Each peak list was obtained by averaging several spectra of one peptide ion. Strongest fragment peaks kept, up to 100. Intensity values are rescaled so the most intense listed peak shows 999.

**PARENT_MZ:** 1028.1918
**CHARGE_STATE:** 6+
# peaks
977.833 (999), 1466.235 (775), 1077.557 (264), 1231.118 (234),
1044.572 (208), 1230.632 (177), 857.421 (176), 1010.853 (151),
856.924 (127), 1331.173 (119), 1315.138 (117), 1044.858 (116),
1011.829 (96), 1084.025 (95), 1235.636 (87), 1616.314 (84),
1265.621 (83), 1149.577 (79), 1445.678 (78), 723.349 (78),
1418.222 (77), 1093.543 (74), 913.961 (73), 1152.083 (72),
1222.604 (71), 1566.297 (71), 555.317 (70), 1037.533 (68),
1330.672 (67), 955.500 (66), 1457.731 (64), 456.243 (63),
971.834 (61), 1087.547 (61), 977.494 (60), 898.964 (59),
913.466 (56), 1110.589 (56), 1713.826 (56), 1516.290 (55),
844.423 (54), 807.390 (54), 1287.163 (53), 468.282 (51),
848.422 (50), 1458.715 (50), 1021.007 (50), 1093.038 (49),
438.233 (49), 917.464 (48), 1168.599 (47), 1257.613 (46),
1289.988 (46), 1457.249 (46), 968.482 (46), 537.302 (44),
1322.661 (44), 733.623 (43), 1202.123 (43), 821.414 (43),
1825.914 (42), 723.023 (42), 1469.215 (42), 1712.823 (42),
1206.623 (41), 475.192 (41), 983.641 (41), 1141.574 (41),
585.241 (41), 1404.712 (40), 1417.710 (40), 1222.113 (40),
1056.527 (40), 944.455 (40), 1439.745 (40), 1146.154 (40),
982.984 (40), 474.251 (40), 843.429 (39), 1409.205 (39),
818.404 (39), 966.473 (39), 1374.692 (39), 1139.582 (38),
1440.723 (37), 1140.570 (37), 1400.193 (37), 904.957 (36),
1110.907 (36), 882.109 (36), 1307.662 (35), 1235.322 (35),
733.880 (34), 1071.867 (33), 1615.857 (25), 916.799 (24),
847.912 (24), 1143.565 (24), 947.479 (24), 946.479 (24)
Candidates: {"SWNSGALTSGVHTFPAVLQSSGLYSLSSVVTVPSSSLGTQTYIC(cam)NVNHKPSNTKVDKR": 0.90}
Mods: carbamidomethylation on C44
Elemental formula: C269H428N76O88S
Share of listed intensity explained: 73%
Residues whose order the peaks leave open: S1-S4, G5-F14, P15-A16, S21-G22, S25-L26, T39-Q40, T41-Y42, C44-K49, P50-R58
Peak assignments: 977.833 y26^3+; 1466.235 y26^2+; 1077.557 y29^3+; 1231.118 b24^2+; 1044.572 y9; 1230.632 y21^2+; 857.421 b17^2+ isotope; 1010.853 y27^3+; 856.924 b17^2+; 1331.173 b26^2+; 1084.025 b22-H2O^2+; 1235.636 y34^3+ isotope; 1265.621 b25-H2O^2+; 1149.577 b23^2+; 1445.678 b14; 723.349 b14^2+; 1418.222 b28^2+; 1093.543 b22^2+ isotope; 913.961 b18^2+ isotope; 1222.604 b24-NH3^2+; 1566.297 y28^2+; 1330.672 y23^2+; 955.500 y16^2+; 1457.731 y26-NH3^2+; 1087.547 y18^2+; 977.494 b19^2+; 898.964 y15^2+; 913.466 b18^2+; 1110.589 y30^3+; 1713.826 b17 isotope; 807.390 b16^2+; 1287.163 y22^2+; 848.422 b17-NH3^2+; 1458.715 b29-H2O^2+; 1021.007 b20^2+; 1093.038 b22^2+; 1168.599 y32^3+; 1457.249 y26-H2O^2+; 968.482 b19-H2O^2+; 1322.661 b26-NH3^2+; 1202.123 y20^2+; 1825.914 b18; 1712.823 b17; 475.192 b4; 585.241 b6-H2O; 1417.710 y25^2+; 1222.113 b24-H2O^2+; 1409.205 b28-H2O^2+; 1374.692 b27^2+; 1139.582 y31^3+; 1140.570 b23-H2O^2+; 904.957 b18-NH3^2+; 1110.907 y30^3+ isotope; 1235.322 y34^3+; 1615.857 y29^2+; 847.912 b17-H2O^2+; 946.479 y16-H2O^2+

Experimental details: Precursors were fragmented using HCD.